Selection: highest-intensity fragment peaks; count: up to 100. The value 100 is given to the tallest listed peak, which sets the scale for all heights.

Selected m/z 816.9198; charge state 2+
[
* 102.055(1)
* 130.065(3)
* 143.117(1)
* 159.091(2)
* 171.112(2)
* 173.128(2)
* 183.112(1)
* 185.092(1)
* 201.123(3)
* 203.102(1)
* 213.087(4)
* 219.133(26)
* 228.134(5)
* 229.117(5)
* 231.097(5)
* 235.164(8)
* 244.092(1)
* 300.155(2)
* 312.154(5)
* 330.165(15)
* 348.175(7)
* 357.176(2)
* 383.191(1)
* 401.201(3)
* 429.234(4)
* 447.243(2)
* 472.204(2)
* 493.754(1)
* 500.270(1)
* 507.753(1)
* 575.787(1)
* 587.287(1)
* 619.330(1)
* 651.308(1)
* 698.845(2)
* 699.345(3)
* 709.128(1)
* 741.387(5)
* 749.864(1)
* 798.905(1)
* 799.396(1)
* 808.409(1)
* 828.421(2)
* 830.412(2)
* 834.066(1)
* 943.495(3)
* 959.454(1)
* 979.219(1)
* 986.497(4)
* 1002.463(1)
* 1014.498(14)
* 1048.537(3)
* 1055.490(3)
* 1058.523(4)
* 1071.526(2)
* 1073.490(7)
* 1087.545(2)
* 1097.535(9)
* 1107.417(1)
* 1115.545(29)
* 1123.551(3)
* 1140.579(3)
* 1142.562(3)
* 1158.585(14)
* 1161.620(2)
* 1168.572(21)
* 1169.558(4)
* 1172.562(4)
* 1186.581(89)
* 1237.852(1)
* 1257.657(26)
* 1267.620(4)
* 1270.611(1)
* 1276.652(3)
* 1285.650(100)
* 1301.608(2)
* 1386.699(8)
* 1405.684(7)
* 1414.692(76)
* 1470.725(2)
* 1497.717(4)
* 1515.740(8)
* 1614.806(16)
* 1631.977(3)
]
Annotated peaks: 219.133: y2 | 348.175: y3 | 447.243: y4 | 619.330: y6 | 1048.537: y9 | 1161.620: y10 | 1276.652: y11 | 1405.684: y12 | 228.134: b2 | 357.176: b3 | 472.204: b4 | 741.387: b6 | 828.421: b7 | 1014.498: b8 | 507.753: b8++ | 1115.545: b9 | 1186.581: b10 | 1285.650: b11 | 1414.692: b12 | 1515.740: b13 | 201.123: y2-H2O | 330.165: y3-H2O | 429.234: y4-H2O | 500.270: y5-H2O | 1097.535: b9-H2O | 1168.572: b10-H2O | 1169.558: b10-NH3 | 698.845: b12-H2O++ | 1497.717: b13-H2O | 749.864: b13-NH3++ | 986.497: a8 | 1087.545: a9 | 1158.585: a10 | 1257.657: a11 | 1386.699: a12 | 143.117: int. AV-CO | 171.112: int. AV | 203.102: int. ET-CO | 213.087: int. ET-H2O | 229.117: int. DL | 231.097: int. ET | 244.092: int. NE | 300.155: int. AVE | 401.201: int. TAVE | 102.055: Imm-E | 159.091: Imm-W
Suggested sequence: LNEDLRSWTAVETV
Posterior probability: 0.99
Theoretical neutral mass: 1631.8155 Da; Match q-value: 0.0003

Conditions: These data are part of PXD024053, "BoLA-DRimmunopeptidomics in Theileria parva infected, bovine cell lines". The sample was sourced from Bos taurus. Protease treatment was omitted before the peptides were measured.